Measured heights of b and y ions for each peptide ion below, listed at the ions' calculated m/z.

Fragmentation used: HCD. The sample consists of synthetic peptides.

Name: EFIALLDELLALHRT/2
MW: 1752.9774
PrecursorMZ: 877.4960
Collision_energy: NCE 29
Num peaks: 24
276.167 24 y2
277.118 79 b2
390.202 50 b3
413.226 26 y3
461.239 57 b4
526.310 34 y4
574.324 32 b5
597.347 51 y5
647.380 14 y11++
682.898 16 y12++
687.408 9 b6
710.431 35 y6
739.440 10 y13++
802.435 6 b7
817.967 8 b14++
823.515 24 y7
931.477 21 b8
952.557 36 y8
1044.561 9 b9
1067.584 100 y9
1180.668 88 y10
1293.753 50 y11
1364.790 53 y12
1477.874 10 y13

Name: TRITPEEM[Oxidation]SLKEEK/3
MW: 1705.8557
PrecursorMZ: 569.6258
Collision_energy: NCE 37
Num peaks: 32
147.113 21 y1
236.648 6 b4++
267.150 1 y4++
276.155 18 y2
285.174 10 b5++
323.692 3 y5++
349.695 6 b6++
367.208 7 y6++
371.240 10 b3
405.198 17 y3
414.217 7 b7++
440.726 7 y7++
472.288 100 b4
487.734 3 b8++
505.247 2 y8++
531.250 1 b9++
533.293 25 y4
618.295 5 y10++
646.377 14 y5
668.819 1 y11++
698.383 62 b6
716.361 9 b12++
733.409 30 y6
780.882 3 b13++
827.426 41 b7
880.444 7 y7
974.461 3 b8
1009.487 4 y8
1061.493 5 b9
1138.530 1 y9
1174.577 5 b10
1235.582 1 y10

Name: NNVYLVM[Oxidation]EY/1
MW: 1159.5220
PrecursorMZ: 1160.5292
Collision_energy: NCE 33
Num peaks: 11
182.081 1 y1
229.093 58 b2
328.162 100 b3
458.159 26 y3
491.225 37 b4
557.228 7 y4
604.309 23 b5
670.312 3 y5
703.377 7 b6
833.375 4 y6
850.413 1 b7

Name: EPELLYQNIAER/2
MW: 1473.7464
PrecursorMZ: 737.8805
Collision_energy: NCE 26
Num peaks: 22
175.119 6 y1
227.103 3 b2
304.162 4 y2
356.145 3 b3
375.199 15 y3
447.227 2 y7++
469.229 5 b4
488.283 5 y4
503.769 2 y8++
560.311 3 y9++
582.313 6 b5
602.326 18 y5
624.833 1 y10++
673.359 6 y11++
730.384 35 y6
745.377 1 b6
873.435 1 b7
893.448 100 y7
987.478 1 b8
1006.532 40 y8
1119.616 9 y9
1248.658 6 y10

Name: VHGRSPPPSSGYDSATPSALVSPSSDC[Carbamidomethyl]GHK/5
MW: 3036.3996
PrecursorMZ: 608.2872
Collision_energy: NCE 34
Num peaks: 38
147.113 15 y1
237.135 59 b2
251.116 8 y4++
284.172 9 y2
294.156 7 b3
317.675 27 b6++
366.201 43 b7++
414.727 10 b8++
444.187 80 y8++
450.257 12 b4
458.243 18 b9++
475.557 7 b14+++
481.230 37 y14+++
487.703 31 y9++
501.759 23 b10++
530.270 64 b11++
532.918 7 b16+++
593.780 14 y11++
594.280 8 b18+++
605.944 12 y18+++
611.802 24 b12++
616.251 21 y5
629.298 9 y12++
634.342 8 b6
660.299 13 y19+++
669.315 82 b13++
672.814 12 y13++
703.283 37 y6
712.831 64 b14++
721.341 48 y14++
731.395 13 b7
748.350 37 b15++
790.315 46 y7
798.874 16 b16++
887.368 100 y8
974.400 96 y9
1059.533 17 b11
1073.468 34 y10

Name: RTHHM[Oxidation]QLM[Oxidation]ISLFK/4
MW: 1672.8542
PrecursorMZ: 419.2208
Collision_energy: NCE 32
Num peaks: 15
147.113 50 y1
266.641 10 b4++
269.794 3 b6+++
294.181 40 y2
307.489 9 b7+++
340.158 23 b5++
356.501 3 b8+++
395.215 18 b3
404.188 100 b6++
407.265 15 y3
460.730 45 b7++
494.297 32 y4
532.274 5 b4
534.247 21 b8++
607.381 22 y5

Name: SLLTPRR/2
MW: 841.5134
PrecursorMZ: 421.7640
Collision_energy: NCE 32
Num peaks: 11
175.119 100 y1
201.123 84 b2
265.164 17 y4++
314.207 16 b3
321.706 32 y5++
378.248 20 y6++
415.255 11 b4
428.273 46 y3
529.320 33 y4
642.405 43 y5
668.409 11 b6

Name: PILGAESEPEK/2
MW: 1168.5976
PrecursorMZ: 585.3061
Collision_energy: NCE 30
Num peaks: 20
147.113 4 y1
211.144 61 b2
276.155 2 y2
324.228 11 b3
373.208 35 y3
381.250 2 b4
452.287 2 b5
480.238 2 y9++
502.251 2 y4
536.780 1 y10++
581.329 2 b6
589.283 9 y5
668.361 1 b7
718.325 7 y6
789.362 8 y7
797.404 3 b8
846.384 52 y8
959.468 100 y9
1023.499 1 b10
1072.552 13 y10

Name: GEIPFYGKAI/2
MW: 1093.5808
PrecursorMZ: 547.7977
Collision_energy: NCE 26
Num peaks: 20
132.102 3 y1
187.071 27 b2
203.139 3 y2
300.155 14 b3
331.234 2 y3
349.697 1 y6++
388.255 6 y4
397.208 1 b4
398.224 90 y7++
454.766 13 y8++
482.250 1 b9++
544.277 1 b5
551.319 13 y5
698.387 8 y6
707.340 1 b6
764.361 1 b7
795.440 100 y7
892.456 1 b8
908.524 3 y8
963.493 4 b9

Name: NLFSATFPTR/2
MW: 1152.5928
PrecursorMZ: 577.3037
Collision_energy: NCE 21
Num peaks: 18
175.119 1 y1
228.134 67 b2
276.167 1 y2
373.219 18 y3
375.203 44 b3
462.235 8 b4
463.740 14 y8++
520.282 21 y9++
520.288 21 y4
533.272 4 b5
621.336 26 y5
634.320 4 b6
692.373 20 y6
779.405 75 y7
781.388 2 b7
926.473 100 y8
979.488 1 b9
1039.557 1 y9

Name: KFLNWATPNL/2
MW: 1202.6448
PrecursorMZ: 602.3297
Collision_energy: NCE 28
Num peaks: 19
132.102 7 y1
246.145 9 y2
276.171 2 b2
343.198 100 y3
345.192 1 b5++
380.711 2 b6++
389.255 5 b3
431.235 5 b7++
444.245 15 y4
479.761 1 b8++
503.298 3 b4
515.282 2 y5
536.782 3 b9++
689.377 7 b5
701.362 2 y6
760.414 16 b6
861.462 64 b7
958.515 1 b8
1072.557 10 b9

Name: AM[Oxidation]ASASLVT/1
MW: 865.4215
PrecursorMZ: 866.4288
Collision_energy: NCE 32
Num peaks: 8
219.080 100 b2
219.134 7 y2
290.117 57 b3
377.149 44 b4
448.186 24 b5
535.218 22 b6
648.302 19 b7
747.371 5 b8

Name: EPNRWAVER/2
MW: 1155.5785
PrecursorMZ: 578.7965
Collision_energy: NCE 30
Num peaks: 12
175.119 21 y1
304.162 3 y2
403.230 3 y3
408.727 2 y6++
465.749 2 y7++
474.267 7 y4
497.247 2 b4
514.275 100 y8++
660.346 9 y5
754.363 1 b6
853.432 5 b7
982.474 13 b8